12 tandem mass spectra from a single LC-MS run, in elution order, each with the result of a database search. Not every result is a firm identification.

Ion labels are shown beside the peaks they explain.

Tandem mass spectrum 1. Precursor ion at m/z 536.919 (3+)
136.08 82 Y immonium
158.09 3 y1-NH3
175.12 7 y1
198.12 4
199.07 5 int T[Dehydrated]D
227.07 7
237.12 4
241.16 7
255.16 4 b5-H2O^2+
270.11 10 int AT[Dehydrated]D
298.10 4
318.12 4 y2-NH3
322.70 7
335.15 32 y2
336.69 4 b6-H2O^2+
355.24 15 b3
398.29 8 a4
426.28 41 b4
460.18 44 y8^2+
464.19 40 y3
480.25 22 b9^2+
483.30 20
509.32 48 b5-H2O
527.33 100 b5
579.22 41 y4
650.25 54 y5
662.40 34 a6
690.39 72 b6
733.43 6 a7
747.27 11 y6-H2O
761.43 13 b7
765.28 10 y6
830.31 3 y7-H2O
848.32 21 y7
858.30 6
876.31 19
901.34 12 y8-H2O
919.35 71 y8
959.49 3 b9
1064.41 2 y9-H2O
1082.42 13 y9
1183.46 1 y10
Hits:
1. RVVATYAT[Dehydrated]DADEC[Carbamidomethyl]R, probability 75%
2. RVVATYATD[Dehydrated]ADEC[Carbamidomethyl]R, probability 15%

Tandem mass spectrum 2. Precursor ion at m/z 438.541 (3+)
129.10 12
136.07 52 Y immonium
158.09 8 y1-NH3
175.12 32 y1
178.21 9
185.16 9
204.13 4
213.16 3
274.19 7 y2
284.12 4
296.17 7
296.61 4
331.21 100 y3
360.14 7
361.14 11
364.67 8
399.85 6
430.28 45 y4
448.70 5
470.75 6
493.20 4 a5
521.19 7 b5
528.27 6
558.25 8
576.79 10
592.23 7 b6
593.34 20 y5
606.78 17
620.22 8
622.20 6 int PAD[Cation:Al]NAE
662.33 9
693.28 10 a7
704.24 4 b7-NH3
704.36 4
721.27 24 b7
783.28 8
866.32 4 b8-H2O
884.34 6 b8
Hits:
1. VPADNAEYVGVR + an aluminium ion in place of three protons (+23.958 Da) (site open), probability 90%

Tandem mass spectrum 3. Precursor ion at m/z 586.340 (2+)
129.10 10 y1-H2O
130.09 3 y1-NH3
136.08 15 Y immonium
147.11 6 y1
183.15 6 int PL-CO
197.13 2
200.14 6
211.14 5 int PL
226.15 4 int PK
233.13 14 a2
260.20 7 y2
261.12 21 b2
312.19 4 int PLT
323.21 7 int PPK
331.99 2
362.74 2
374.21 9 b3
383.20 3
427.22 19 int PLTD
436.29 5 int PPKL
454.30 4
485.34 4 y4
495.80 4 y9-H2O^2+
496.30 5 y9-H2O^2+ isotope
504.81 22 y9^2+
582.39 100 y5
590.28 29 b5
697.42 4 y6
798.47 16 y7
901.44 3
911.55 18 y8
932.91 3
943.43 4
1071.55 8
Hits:
1. YPLTDPPKLK, probability 99%
Calculated mass: 1170.6649 Da; Share of listed intensity explained: 90%; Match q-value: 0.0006

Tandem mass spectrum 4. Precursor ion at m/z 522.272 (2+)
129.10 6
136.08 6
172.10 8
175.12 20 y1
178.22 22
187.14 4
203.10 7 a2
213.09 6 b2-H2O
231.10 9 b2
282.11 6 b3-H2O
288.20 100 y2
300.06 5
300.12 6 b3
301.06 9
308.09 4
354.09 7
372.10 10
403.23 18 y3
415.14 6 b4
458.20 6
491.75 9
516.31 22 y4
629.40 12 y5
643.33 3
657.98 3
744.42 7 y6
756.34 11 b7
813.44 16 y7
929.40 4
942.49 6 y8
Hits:
1. TES[Dehydrated]DLLDIR, probability 90%
Calculated mass: 1042.5295 Da; Share of listed intensity explained: 70%; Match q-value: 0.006

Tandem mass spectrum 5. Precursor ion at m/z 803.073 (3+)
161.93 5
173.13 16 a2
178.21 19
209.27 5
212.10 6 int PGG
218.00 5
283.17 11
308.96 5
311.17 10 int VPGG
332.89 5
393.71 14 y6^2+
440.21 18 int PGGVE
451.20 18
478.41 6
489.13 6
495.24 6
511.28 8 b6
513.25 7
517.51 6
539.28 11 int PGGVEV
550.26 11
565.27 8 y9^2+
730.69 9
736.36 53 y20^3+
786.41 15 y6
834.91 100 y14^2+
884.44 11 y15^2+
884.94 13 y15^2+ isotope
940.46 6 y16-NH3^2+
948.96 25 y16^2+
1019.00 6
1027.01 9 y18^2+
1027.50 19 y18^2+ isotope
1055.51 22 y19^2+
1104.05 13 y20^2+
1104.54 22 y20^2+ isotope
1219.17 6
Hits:
1. TVPGGVEVPVEVDDIDHFGNRR, probability 90%
Calculated mass: 2406.1928 Da; Share of listed intensity explained: 74%; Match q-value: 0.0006

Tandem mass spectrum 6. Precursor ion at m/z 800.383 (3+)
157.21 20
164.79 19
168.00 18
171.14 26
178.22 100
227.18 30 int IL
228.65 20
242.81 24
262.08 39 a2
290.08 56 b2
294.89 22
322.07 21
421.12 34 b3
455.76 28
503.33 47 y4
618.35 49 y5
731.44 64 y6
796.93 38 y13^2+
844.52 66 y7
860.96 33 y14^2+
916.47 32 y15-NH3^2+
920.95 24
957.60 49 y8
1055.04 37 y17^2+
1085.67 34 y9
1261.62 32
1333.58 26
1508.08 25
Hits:
1. C[Carbamidomethyl]EMEQQSQEYQILLDVKTR via the M+1 peak, probability 99%
Calculated mass: 2397.1304 Da; Share of listed intensity explained: 60%; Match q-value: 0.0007

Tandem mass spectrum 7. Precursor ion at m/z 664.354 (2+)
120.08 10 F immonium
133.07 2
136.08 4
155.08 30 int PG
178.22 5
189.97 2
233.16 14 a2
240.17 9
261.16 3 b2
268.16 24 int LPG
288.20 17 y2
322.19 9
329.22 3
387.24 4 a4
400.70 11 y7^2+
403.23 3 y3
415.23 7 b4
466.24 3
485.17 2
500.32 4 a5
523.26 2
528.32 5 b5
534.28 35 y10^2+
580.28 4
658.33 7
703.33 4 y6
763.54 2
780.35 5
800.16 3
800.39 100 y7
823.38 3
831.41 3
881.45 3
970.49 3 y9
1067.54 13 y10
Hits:
1. FLPGIPGQDDLR, probability 99%
Calculated mass: 1326.6932 Da; Share of listed intensity explained: 80%; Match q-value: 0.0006

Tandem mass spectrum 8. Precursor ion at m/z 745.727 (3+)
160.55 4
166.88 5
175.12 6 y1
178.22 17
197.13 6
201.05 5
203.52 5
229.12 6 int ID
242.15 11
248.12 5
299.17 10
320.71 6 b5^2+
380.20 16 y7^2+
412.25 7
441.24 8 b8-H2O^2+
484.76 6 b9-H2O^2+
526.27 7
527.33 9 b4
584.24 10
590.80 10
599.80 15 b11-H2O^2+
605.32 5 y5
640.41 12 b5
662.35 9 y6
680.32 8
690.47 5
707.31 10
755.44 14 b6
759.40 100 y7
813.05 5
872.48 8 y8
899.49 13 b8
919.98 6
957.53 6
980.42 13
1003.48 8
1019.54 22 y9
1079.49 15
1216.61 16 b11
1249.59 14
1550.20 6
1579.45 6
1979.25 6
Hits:
1. [Carbamidomethyl]-RVTIIDSGSTEFLPGSLTER, probability 65%

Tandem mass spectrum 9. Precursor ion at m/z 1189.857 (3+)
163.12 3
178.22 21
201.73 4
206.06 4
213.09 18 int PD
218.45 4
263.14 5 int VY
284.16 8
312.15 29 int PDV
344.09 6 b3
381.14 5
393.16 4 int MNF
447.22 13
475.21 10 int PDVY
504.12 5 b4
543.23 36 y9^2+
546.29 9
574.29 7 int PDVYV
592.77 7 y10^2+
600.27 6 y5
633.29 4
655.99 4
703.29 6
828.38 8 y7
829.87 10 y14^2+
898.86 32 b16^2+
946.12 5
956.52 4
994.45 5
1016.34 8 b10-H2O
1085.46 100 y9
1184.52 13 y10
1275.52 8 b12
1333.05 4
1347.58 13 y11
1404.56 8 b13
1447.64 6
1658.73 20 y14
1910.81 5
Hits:
1. C[Pyro-carbamidomethyl]EAC[Carbamidomethyl]SGDGTIKIEMNFLPDVYVPC[Carbamidomethyl]EVC[Carbamidomethyl]HGAR, probability 40%

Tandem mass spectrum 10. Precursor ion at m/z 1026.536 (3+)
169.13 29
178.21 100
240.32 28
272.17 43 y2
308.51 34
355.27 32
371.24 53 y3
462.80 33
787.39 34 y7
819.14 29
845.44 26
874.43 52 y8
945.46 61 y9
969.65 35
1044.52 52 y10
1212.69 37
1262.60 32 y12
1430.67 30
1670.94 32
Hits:
1. VGTVDKFQGQQAPVVFISMVASSVDDVPR via the M+1 peak, probability 90%
Calculated mass: 3075.5699 Da; Share of listed intensity explained: 42%; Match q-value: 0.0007

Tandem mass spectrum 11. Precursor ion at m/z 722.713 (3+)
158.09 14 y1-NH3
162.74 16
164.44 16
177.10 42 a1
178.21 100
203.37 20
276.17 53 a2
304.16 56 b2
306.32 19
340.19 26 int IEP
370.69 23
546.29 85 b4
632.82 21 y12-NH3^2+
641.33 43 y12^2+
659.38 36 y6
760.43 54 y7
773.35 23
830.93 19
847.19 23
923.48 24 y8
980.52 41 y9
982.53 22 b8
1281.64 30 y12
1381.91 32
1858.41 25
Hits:
1. [Carbamidomethyl]-FVIEPLEPGFGYTLGNSLR, probability 35%

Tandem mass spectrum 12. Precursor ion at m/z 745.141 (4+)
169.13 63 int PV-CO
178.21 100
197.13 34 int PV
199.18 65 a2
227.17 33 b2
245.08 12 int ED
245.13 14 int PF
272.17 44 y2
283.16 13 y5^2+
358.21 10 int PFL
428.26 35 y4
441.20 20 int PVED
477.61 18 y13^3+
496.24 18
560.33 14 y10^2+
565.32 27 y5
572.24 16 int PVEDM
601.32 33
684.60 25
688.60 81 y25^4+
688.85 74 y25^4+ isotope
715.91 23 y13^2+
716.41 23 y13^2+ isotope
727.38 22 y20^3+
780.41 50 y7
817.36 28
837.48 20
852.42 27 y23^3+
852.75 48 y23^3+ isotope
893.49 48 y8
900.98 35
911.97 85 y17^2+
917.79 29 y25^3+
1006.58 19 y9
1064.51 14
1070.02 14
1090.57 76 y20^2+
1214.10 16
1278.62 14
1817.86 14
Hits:
1. ILPVEDMPFLPDGTPVDIILNTHGVPR plus a sodium ion in place of a proton (+21.982 Da), site not determined, probability 40%

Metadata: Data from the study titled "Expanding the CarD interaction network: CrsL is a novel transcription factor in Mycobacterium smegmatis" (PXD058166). Species: Mycolicibacterium smegmatis. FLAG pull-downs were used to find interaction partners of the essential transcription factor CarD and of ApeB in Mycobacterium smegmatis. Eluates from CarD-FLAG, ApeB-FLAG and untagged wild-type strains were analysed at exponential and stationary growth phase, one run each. The sample: material: cells; genotype: CarD-FLAG; treatment: anhydrotetracycline induction; dose: 1 ng/mL anhydrotetracycline; time: exponential phase (6 h); medium: Middlebrook 7H9 with 0.2% glycerol and 0.05% Tween 80; extract: anti-FLAG immunoprecipitation eluate. The protein sample was treated with trypsin for digestion. Acquired on Orbitrap Fusion Lumos with HCD.